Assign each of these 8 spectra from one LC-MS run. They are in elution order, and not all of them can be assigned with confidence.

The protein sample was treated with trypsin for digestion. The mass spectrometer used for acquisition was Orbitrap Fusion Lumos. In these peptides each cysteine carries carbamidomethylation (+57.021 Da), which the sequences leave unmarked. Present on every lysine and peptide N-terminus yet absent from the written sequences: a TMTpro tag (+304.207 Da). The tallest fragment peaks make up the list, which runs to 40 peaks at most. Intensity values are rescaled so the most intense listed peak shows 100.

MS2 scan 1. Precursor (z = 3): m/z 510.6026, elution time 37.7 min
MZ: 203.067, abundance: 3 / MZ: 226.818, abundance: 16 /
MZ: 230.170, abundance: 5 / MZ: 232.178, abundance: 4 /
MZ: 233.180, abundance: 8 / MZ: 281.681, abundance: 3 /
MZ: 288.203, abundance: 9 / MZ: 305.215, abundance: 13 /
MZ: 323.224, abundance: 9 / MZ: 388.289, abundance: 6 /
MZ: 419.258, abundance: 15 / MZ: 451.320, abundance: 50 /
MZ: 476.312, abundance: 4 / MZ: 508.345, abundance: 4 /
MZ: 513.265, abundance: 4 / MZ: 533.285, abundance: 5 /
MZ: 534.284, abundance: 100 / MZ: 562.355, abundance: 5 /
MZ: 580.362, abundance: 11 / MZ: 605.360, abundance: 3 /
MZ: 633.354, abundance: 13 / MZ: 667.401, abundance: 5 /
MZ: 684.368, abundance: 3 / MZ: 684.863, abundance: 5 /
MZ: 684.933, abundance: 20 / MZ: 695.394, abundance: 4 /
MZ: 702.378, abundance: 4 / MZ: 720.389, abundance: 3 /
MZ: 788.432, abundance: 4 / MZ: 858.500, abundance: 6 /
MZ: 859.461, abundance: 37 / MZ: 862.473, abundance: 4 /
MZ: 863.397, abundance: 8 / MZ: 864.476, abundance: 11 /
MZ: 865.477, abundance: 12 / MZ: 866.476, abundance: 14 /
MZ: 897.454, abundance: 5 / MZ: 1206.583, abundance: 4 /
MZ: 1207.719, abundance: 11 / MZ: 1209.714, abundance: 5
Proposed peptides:
#1 NDVSDS(+27.99)EK, leaning
#2 NDVS(+27.99)DSEK, doubtful
The site of the modification is ambiguous.
Assignments, taking the likeliest candidate: 203.07 int(SD) | 281.68 y(2)-H2O++ | 305.22 cleaved tag | 419.26 b(1) | 451.32 y(1) | 534.28 b(2) | 562.36 y(2)-H2O | 580.36 y(2) | 605.36 a(3) | 633.35 b(3) | 695.39 y(3) | 702.38 b(4)-H2O | 720.39 b(4) | 897.45 y(5)

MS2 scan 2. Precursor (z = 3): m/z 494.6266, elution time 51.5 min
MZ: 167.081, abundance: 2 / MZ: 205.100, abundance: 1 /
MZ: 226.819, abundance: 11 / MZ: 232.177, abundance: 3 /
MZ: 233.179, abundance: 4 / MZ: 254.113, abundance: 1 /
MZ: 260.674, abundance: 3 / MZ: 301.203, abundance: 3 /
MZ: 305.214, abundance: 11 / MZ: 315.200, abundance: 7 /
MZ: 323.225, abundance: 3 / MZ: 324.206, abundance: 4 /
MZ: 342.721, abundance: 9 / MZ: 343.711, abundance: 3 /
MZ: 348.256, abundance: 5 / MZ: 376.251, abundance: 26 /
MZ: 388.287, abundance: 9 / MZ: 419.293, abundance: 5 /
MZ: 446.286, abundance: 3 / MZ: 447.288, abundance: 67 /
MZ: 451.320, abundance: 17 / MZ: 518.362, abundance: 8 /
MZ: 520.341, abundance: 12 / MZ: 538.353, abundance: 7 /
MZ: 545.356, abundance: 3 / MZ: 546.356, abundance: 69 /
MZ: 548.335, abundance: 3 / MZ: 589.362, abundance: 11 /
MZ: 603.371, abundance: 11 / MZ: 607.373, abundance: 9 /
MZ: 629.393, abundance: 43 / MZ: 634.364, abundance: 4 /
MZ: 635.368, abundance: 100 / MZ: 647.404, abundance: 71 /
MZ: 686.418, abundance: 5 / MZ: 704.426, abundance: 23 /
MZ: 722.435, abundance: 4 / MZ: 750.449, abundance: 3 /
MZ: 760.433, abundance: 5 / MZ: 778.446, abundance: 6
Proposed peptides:
#1 AAVTMPS(-18.01)SK, tentative
#2 AAVTMPSS(-18.01)K, doubtful
The site of the modification is ambiguous.
Assignments, taking the likeliest candidate: 167.08 int(PS(-18.01)) | 254.11 int(PS(-18.01)S) | 260.67 y(2)-H2O++ | 305.21 cleaved tag | 343.71 y(4)-H2O++ | 348.26 a(1) | 376.25 b(1) | 419.29 a(2) | 447.29 b(2) | 451.32 y(1) | 518.36 a(3) | 520.34 y(2)-H2O | 538.35 y(2) | 546.36 b(3) | 589.36 y(3)-H2O | 607.37 y(3) | 629.39 b(4)-H2O | 647.40 b(4) | 686.42 y(4)-H2O | 704.43 y(4) | 750.45 a(5) | 760.43 b(5)-H2O | 778.45 b(5)

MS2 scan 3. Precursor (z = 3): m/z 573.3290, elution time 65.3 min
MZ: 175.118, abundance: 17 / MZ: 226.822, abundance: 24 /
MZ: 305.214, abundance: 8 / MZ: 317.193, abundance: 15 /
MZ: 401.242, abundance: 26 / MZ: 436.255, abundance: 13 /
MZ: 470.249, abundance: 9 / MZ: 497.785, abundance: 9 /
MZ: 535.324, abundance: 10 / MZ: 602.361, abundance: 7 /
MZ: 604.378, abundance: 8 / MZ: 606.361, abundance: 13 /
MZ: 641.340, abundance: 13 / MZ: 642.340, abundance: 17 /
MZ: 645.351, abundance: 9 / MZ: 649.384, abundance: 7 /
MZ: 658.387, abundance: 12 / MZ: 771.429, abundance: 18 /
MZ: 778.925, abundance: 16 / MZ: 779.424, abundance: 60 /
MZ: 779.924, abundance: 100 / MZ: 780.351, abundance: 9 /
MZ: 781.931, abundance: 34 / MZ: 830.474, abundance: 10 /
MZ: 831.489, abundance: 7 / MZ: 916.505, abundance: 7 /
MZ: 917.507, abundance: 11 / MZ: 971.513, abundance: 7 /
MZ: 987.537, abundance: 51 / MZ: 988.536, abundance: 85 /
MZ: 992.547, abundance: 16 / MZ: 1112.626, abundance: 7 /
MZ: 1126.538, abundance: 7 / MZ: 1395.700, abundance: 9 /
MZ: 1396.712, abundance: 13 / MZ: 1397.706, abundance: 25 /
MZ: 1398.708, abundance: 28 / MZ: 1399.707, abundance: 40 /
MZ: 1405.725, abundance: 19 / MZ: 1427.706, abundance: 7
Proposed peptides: no reliable match

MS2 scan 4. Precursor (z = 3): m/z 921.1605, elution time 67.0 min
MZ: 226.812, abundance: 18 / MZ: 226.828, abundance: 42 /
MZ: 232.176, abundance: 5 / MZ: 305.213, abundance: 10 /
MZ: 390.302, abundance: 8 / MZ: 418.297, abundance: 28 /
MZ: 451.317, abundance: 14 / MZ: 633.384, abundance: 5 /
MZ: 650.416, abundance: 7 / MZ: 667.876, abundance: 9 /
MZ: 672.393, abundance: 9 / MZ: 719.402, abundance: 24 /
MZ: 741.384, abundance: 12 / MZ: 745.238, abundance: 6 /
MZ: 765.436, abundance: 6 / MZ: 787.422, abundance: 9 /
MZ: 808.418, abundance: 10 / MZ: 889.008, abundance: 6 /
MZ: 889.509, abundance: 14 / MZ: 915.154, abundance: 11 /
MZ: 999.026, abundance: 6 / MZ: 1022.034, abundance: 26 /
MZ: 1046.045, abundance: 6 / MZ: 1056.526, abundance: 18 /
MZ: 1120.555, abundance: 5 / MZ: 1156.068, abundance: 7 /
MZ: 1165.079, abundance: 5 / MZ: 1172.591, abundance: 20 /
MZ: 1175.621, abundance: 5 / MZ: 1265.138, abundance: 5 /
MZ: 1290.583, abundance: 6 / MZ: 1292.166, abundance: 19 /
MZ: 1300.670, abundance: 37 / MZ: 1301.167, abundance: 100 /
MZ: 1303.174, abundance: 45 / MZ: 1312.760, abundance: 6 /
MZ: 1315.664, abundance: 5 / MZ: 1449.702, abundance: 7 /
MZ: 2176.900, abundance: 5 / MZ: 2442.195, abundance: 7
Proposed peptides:
#1 LWDAVTGQHDKDDQAK + a sodium ion in place of a proton (+21.982 Da) (site open), fairly confident
Assignments: 305.21 cleaved tag | 390.30 a(1) | 418.30 b(1) | 451.32 y(1) | 633.38 y(3)-NH3 | 650.42 y(3) | 719.40 b(3) | 765.44 y(4) | 889.51 b(5) | 915.15 parent-H2O+++ | 999.03 b(12)++ | 1022.03 y(13)++ | 1056.53 b(13)++ | 1120.56 b(14)++ | 1156.07 b(15)++ | 1172.59 y(15)++ | 1175.62 b(8) | 1312.76 y(6) | 1449.70 b(10)

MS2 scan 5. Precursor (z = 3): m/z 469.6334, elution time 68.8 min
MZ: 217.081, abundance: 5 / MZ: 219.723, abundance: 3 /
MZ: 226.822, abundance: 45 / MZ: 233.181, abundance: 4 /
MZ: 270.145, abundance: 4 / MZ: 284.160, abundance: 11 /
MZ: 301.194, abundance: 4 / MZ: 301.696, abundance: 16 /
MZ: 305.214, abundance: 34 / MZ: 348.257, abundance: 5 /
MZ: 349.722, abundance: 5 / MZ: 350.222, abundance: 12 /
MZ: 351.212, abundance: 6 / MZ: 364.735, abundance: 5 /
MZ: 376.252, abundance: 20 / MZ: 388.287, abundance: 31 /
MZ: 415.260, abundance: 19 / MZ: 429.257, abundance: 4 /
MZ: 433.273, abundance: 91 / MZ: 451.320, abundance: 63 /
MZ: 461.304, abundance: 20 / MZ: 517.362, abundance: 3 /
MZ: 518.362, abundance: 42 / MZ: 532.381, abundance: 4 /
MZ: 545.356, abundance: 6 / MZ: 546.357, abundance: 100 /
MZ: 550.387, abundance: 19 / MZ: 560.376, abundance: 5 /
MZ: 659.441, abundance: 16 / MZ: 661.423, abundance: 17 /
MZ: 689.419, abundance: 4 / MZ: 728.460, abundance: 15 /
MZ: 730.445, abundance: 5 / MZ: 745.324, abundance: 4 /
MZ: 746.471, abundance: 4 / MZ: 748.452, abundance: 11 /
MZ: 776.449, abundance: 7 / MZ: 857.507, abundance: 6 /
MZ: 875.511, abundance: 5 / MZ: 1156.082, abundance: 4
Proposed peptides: unassigned

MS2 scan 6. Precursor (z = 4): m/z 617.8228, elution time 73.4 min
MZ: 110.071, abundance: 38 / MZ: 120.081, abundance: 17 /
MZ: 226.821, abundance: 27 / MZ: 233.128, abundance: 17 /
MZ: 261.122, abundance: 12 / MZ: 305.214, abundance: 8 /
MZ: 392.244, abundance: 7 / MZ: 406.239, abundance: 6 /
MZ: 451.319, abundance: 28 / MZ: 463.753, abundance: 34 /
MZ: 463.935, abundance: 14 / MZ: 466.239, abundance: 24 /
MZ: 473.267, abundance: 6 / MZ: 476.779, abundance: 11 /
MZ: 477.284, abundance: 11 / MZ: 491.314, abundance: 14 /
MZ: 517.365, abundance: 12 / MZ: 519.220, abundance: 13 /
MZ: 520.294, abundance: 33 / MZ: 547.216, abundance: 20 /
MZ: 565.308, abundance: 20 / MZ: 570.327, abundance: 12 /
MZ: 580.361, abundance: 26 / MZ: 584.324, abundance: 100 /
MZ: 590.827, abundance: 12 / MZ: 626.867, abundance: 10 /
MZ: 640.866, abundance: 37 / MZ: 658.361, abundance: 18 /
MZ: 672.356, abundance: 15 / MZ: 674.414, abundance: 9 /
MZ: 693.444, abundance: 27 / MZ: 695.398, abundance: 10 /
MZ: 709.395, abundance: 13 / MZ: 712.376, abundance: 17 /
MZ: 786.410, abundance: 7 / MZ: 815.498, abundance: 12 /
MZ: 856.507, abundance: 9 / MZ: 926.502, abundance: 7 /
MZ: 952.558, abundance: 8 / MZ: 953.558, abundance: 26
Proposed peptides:
#1 SVPVQHPMYIDGQFVTW(+3.99)R, fairly confident
Matched intensity: 29%
Assignments: 110.07 H immonium | 120.08 F immonium | 305.21 cleaved tag | 392.24 b(1) | 466.24 y(3) | 476.78 b(6)++ | 477.28 b(6)++ isotope | 491.31 b(2) | 565.31 y(4) | 590.83 b(8)++ | 672.36 b(9)++ | 712.38 y(5) | 786.41 b(11)++ | 815.50 b(5) | 952.56 b(6)

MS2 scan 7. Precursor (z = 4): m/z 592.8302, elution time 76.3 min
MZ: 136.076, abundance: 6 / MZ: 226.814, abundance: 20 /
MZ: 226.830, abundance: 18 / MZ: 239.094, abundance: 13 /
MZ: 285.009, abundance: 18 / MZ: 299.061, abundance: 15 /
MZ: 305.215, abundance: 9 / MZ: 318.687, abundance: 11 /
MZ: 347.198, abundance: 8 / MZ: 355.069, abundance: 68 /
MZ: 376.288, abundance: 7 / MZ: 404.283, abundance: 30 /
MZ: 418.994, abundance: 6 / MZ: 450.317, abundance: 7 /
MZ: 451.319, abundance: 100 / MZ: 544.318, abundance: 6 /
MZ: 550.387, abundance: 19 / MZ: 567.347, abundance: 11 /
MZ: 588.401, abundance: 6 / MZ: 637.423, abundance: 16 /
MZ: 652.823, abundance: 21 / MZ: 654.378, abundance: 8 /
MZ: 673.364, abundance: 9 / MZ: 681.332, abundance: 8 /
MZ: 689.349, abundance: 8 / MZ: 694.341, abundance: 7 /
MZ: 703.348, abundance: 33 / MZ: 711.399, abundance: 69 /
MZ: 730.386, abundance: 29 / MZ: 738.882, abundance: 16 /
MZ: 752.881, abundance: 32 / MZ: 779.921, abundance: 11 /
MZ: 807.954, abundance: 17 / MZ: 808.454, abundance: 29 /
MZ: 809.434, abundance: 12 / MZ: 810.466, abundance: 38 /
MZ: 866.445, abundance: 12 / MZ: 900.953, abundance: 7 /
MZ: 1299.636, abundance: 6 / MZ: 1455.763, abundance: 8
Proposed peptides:
#1 VYSGVVNSGDTVLNSVK, carrying a sodium ion in place of a proton (+21.982 Da) at an undetermined site, fairly confident
Assignments: 136.08 Y immonium | 305.22 cleaved tag | 376.29 a(1) | 404.28 b(1) | 451.32 y(1) | 550.39 y(2) | 567.35 b(2) | 637.42 y(3) | 654.38 b(3) | 673.36 y(10)++ | 711.40 b(4) | 730.39 y(11)++ | 779.92 y(12)++ | 810.47 b(5)

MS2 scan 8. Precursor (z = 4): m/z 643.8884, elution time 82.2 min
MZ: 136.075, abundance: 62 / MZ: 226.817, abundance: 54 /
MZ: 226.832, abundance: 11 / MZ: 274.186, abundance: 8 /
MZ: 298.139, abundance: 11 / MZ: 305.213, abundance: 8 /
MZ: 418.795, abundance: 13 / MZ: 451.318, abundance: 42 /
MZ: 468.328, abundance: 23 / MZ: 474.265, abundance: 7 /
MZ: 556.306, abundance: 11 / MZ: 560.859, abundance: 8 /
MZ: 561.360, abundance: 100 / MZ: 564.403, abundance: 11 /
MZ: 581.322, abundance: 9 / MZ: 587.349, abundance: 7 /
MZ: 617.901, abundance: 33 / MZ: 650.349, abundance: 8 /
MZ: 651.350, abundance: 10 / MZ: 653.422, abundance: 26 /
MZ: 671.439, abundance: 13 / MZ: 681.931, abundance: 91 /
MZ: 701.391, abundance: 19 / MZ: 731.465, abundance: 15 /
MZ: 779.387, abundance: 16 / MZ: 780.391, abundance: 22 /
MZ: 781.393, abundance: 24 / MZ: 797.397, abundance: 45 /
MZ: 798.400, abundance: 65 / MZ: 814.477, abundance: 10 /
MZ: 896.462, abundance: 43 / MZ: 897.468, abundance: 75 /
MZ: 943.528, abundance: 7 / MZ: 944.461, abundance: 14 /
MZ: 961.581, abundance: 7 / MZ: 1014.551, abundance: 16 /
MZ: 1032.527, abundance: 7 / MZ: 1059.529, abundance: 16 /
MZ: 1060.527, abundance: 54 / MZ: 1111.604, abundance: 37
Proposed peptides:
#1 KVVADIAGVPAQ(+0.98)INIAEVR, confident
Matched intensity: 41%
Assignments: 274.19 y(2) | 298.14 int(PAQ(+0.98)) | 305.21 cleaved tag | 418.80 b(2)++ | 468.33 b(3)++ | 474.27 y(4) | 556.31 y(10)++ | 561.36 b(5)++ | 587.35 y(5) | 617.90 b(6)++ | 653.42 b(7)++ | 681.93 b(8)++ | 701.39 y(6) | 731.47 b(9)++ | 814.48 y(7) | 1014.55 y(9) | 1111.60 y(10)